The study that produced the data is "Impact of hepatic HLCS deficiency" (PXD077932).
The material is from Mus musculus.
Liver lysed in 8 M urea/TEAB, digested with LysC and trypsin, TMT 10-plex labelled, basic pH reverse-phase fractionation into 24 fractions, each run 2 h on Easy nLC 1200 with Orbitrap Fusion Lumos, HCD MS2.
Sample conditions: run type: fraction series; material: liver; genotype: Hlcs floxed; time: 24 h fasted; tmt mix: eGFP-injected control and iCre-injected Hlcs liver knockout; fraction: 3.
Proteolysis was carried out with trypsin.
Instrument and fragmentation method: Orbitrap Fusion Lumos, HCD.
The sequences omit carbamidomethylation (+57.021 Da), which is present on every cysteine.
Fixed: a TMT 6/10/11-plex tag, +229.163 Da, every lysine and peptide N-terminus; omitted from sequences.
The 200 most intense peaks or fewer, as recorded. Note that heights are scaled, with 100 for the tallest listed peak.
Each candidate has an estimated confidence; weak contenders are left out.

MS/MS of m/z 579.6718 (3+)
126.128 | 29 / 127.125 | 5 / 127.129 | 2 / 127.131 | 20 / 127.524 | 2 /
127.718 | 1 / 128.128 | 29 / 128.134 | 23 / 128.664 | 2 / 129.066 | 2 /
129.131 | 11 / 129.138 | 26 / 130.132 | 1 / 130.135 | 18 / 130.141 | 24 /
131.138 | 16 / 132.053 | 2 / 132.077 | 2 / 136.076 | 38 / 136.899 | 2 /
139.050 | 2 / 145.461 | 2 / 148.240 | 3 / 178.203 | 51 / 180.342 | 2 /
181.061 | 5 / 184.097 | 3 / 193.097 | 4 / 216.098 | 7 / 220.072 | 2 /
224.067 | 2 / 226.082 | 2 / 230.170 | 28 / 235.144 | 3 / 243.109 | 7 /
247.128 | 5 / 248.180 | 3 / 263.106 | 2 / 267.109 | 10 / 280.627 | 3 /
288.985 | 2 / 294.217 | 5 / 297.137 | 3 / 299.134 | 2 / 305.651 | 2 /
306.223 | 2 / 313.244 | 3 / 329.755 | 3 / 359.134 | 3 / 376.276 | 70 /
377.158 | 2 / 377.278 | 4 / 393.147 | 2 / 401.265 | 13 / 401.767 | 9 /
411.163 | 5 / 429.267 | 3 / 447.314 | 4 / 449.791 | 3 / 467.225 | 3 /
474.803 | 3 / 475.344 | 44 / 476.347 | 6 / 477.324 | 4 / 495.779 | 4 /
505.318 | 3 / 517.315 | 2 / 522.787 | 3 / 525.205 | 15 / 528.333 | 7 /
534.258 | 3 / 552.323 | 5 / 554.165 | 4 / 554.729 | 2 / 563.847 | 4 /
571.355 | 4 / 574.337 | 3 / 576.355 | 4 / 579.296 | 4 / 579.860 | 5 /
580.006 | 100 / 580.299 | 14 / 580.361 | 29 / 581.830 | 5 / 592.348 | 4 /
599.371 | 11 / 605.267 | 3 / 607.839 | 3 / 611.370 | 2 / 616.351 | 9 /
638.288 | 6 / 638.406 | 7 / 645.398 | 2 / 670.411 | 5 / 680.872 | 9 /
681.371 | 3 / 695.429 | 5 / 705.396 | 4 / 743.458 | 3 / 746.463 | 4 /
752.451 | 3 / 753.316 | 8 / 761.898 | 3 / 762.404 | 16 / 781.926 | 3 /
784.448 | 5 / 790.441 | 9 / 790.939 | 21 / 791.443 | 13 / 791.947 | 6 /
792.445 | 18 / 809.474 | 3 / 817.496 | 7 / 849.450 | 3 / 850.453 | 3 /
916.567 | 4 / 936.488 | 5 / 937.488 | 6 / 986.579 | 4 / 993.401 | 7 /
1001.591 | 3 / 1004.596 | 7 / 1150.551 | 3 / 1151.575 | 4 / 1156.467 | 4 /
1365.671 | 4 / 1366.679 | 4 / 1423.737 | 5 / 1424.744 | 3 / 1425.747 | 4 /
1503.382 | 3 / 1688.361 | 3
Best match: KVDSSGEAEK 99%
Modified residues: only the fixed ones | Elemental formula: C66[13C]12H132N15[15N]3O25 | Calculated mass: 1735.9925 Da | Cleavages seen: 7 of 9 | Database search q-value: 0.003 | Protein: HECT-type E3 ubiquitin transferase (Herc1, E9PZP8) | Protein positions: 1876-1885 | Species: Mus musculus | Order taken from the database: V2-D3, S5-G6
Fragment assignments: 376.276 [y1]; 126.128 [tag reporter]; 128.128 [tag reporter]; 230.170 [whole tag]; 129.138 [tag reporter]; 130.141 [tag reporter]; 128.134 [tag reporter]; 127.131 [tag reporter]; 130.135 [tag reporter]; 131.138 [tag reporter]; 401.265 [b3^2+]; 129.131 [tag reporter]; 401.767 [b3^2+ isotope]; 127.125 [tag reporter]; 936.488 [y7]; 294.217 [b1^2+]; 377.278 [y1 isotope]; 576.355 [y3]; 705.396 [y4]; 607.839 [b8-H2O^2+]; 505.318 [y2]; 849.450 [y6]; 127.129 [tag reporter]; 130.132 [tag reporter]